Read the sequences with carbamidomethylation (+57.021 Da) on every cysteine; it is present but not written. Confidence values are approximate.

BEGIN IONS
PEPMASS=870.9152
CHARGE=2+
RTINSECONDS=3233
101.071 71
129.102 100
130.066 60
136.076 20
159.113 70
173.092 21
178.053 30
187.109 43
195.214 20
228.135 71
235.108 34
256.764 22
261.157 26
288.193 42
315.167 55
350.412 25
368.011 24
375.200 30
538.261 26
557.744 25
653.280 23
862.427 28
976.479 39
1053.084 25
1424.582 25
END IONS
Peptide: SVQFSSEPNNLYNKN
Probability: 0.90
Mods: none
Formula: C75H113N21O27
Calculated mass: 1739.8115 Da
Mass error: +2.5 ppm
Share of listed intensity explained: 40%
Backbone bonds with an ion: 6 of 14
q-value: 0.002
Measured neutral mass: 1739.816 Da
Termini: one end was not made by the enzyme
Order not shown by the fragments: S1-V2, F4-E7, P8-L11, K14-N15
Interpreted peaks:
101.071: Imm-Q
136.076: Imm-Y
159.113: a2
187.109: b2
261.157: y2
315.167: b3
375.200: y3
538.261: y4
976.479: y8

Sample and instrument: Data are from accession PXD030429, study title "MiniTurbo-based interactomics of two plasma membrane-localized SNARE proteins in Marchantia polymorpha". The sample under study is from Marchantia polymorpha. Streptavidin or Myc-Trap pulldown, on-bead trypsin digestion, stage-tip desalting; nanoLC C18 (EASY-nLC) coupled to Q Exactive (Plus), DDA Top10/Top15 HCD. Digestion was done with trypsin. Spectra from Q Exactive, fragmentation method HCD.